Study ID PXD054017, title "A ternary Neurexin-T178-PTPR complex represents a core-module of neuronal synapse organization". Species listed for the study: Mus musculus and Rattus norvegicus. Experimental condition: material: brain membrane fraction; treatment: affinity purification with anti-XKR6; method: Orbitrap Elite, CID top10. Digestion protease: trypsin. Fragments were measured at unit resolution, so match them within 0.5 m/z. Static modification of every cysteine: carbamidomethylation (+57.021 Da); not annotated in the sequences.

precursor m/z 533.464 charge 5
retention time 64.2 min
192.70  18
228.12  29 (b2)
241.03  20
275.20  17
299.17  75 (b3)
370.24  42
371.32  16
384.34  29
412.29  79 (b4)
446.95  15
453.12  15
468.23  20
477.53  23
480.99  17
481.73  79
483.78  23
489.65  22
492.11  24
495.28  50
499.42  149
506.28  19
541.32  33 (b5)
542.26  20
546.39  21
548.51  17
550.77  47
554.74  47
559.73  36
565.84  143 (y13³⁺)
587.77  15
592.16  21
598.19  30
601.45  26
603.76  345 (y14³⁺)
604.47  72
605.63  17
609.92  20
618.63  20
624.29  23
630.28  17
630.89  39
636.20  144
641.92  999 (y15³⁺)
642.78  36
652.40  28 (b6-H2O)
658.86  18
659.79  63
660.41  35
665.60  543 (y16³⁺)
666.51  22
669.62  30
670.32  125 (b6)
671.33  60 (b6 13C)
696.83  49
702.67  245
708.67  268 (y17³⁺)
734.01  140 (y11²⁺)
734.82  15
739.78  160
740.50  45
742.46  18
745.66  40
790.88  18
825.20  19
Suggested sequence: VQALEEANNDLENKIQDWYDKK (99%)
Theoretical neutral mass: 2662.2875 Da; Intensity explained: 58%; Cleavages seen: 9 of 21; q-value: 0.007; Protein: Keratin, type I cytoskeletal 9 (KRT9, P35527); Protein's organism: Homo sapiens; Precursor neutral mass: 2662.284 Da